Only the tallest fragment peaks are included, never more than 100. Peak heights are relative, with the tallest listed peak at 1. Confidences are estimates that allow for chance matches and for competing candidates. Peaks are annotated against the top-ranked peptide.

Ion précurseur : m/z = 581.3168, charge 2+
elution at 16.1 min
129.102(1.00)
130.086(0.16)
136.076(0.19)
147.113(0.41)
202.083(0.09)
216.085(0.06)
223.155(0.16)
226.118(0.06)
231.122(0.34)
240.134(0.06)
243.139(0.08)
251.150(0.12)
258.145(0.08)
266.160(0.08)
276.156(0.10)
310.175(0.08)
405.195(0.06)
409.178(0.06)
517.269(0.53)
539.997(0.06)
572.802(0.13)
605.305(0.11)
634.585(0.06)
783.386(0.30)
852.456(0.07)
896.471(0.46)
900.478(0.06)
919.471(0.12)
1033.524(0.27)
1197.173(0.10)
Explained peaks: 147.113 -> y1+ +K; 310.175 -> y2+ +Y; 783.386 -> y7+; 896.471 -> y8+ +I; 1033.524 -> y9+ +H; 517.269 -> y9++; 266.160 -> b2+ +KH; 852.456 -> b8+; 129.102 -> y1-H2O+; 130.086 -> y1-NH3+; 572.802 -> parent-NH3++; 223.155 -> int. HI-CO; 240.134 -> int. SLG-H2O; 251.150 -> int. HI; 258.145 -> int. SLG; 136.076 -> imm Y
Peptide: KHIESLGSYK
Confidence: 0.99
Alternatives: -
Matched intensity: 75%; Bonds covered: 5 of 9; Order taken from the database: E4-S8

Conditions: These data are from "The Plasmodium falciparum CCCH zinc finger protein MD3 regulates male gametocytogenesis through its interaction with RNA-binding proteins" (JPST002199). Conditions of this sample: organism: Plasmodium falciparum. The enzyme used for digestion was trypsin. The data were collected using HCD fragmentation.